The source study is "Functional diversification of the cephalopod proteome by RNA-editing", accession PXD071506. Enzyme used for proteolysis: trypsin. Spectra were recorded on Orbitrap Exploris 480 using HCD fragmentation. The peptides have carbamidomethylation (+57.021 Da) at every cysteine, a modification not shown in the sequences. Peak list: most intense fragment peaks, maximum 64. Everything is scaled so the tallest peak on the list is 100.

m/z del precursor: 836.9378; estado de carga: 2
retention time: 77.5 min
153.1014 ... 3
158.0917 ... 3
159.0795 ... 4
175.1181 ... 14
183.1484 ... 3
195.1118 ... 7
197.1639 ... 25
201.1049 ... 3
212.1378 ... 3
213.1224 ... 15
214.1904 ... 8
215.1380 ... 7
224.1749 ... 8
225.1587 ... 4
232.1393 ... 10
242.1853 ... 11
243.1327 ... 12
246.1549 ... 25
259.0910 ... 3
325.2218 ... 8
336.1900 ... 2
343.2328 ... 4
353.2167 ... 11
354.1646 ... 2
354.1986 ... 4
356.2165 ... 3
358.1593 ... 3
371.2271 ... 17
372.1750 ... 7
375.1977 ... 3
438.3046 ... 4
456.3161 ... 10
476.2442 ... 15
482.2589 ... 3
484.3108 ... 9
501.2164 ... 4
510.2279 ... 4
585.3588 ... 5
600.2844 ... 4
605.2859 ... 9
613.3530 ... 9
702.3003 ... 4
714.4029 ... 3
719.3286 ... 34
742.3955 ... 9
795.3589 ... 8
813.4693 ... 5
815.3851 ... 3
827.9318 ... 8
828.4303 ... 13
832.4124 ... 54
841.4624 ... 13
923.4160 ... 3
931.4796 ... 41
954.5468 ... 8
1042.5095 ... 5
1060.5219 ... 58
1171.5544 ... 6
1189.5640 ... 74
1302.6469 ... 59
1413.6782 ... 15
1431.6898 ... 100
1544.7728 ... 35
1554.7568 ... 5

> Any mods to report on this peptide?
No, nothing to report.

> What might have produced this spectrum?
KIELEEVLNETEAR [99%]

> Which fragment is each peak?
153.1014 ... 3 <n/a>
158.0917 ... 3 <y1-NH3>
159.0795 ... 4 <n/a>
175.1181 ... 14 <y1>
183.1484 ... 3 <n/a>
195.1118 ... 7 <n/a>
197.1639 ... 25 <n/a>
201.1049 ... 3 <n/a>
212.1378 ... 3 <n/a>
213.1224 ... 15 <n/a>
214.1904 ... 8 <a2>
215.1380 ... 7 <internal-IE-CO>
224.1749 ... 8 <b2-H2O>
225.1587 ... 4 <b2-NH3>
232.1393 ... 10 <n/a>
242.1853 ... 11 <b2>
243.1327 ... 12 <internal-IE>
246.1549 ... 25 <y2>
259.0910 ... 3 <internal-EE>
325.2218 ... 8 <n/a>
336.1900 ... 2 <n/a>
343.2328 ... 4 <a3>
353.2167 ... 11 <b3-H2O>
354.1646 ... 2 <internal-ELE-H2O>
354.1986 ... 4 <b3-NH3>
356.2165 ... 3 <internal-IEL>
358.1593 ... 3 <internal-EEV>
371.2271 ... 17 <b3>
372.1750 ... 7 <internal-ELE>
375.1977 ... 3 <y3>
438.3046 ... 4 <n/a>
456.3161 ... 10 <a4>
476.2442 ... 15 <y4>
482.2589 ... 3 <n/a>
484.3108 ... 9 <b4>
501.2164 ... 4 <internal-ELEE>
510.2279 ... 4 <n/a>
585.3588 ... 5 <a5>
600.2844 ... 4 <n/a>
605.2859 ... 9 <y5>
613.3530 ... 9 <b5>
702.3003 ... 4 <y6-NH3>
714.4029 ... 3 <a6>
719.3286 ... 34 <y6>
742.3955 ... 9 <b6>
795.3589 ... 8 <n/a>
813.4693 ... 5 <a7>
815.3851 ... 3 <y7-NH3>
827.9318 ... 8 <prec-H2O++>
828.4303 ... 13 <prec-NH3++>
832.4124 ... 54 <y7>
841.4624 ... 13 <b7>
923.4160 ... 3 <n/a>
931.4796 ... 41 <y8>
954.5468 ... 8 <b8>
1042.5095 ... 5 <y9-H2O>
1060.5219 ... 58 <y9>
1171.5544 ... 6 <y10-H2O>
1189.5640 ... 74 <y10>
1302.6469 ... 59 <y11>
1413.6782 ... 15 <y12-H2O>
1431.6898 ... 100 <y12>
1544.7728 ... 35 <y13>
1554.7568 ... 5 <n/a>